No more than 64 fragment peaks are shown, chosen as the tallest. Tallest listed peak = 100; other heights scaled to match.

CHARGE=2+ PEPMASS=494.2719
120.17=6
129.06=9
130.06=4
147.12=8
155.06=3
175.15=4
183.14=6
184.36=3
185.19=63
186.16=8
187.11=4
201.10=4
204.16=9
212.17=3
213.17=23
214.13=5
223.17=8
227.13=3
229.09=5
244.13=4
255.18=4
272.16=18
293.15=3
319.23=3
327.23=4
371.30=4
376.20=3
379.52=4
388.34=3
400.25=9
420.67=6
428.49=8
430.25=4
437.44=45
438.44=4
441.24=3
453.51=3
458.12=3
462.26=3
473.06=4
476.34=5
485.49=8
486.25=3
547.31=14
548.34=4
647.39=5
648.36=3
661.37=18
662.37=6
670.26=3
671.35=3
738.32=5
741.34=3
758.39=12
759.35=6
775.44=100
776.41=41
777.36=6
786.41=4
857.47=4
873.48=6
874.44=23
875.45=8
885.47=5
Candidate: IVNNFQPR, probability 99%
Mods: none
Molecular formula: C44H70N14O12
Share of listed intensity explained: 61%
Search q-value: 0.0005
Protein: S-layer domain protein (Ccel_2393, B8I5J0)
Location: 455-462
Species: Ruminiclostridium cellulolyticum
Order taken from the database: none
Interpreted peaks:
y1	175.15
y2	272.16
y3	400.25
y4	547.31
y5	661.37
y6	775.44
y7	874.44
b2	213.17
b3	327.23
b4	441.24
y2-NH3	255.18
y6-NH3	758.39
y7-NH3	857.47
a2	185.19
precursor-H2O 2+	485.49
immonium F	120.17
y4 isotope	548.34
y5 isotope	662.37
y6-NH3 isotope	759.35
y6 isotope	776.41
y7 isotope	875.45

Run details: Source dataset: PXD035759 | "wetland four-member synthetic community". Recorded for this sample: organism: Ruminiclostridium cellulolyticum + Desulfovibrio vulgaris + Methanospirillum hungatei + Methanosaeta concilii; strain: H10 + Hildenborough + JF-1 + GP6; material: cells (quad-culture cell pellet); medium: modified VM medium with 10 g/L cellulose. enzyme=trypsin. Acquired on LTQ Orbitrap Elite with HCD. Fragment masses are of low resolution, good to about 0.5 m/z.